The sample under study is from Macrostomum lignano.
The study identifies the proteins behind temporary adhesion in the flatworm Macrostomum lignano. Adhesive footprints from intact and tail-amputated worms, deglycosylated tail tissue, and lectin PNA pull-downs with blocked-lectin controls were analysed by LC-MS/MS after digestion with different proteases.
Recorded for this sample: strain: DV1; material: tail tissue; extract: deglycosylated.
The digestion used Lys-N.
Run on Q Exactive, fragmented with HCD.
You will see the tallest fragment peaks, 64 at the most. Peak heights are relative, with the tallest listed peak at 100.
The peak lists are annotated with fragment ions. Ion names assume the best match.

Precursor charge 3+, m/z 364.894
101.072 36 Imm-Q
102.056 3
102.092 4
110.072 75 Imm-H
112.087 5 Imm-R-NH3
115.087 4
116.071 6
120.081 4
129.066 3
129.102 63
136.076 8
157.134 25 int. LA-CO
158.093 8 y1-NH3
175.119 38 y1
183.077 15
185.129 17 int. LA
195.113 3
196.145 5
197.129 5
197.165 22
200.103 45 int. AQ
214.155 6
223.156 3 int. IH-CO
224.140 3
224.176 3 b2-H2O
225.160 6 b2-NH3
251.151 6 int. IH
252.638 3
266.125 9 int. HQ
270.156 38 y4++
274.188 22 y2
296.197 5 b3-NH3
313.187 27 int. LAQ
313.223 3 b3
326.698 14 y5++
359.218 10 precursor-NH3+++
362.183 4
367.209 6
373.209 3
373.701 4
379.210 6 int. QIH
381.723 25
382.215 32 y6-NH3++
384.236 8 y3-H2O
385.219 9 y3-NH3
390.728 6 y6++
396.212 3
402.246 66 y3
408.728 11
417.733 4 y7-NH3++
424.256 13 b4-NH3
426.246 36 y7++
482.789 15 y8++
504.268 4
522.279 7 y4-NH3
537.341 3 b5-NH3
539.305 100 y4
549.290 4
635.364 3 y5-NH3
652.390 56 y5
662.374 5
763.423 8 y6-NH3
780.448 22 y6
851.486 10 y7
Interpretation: KLAQIHQVR
Match confidence: very high
Mods: none
Elemental formula: C48H85N17O12
Calculated mass: 1091.6564 Da
Cleavages seen: 8 of 8
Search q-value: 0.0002
Taxon: Macrostomum lignano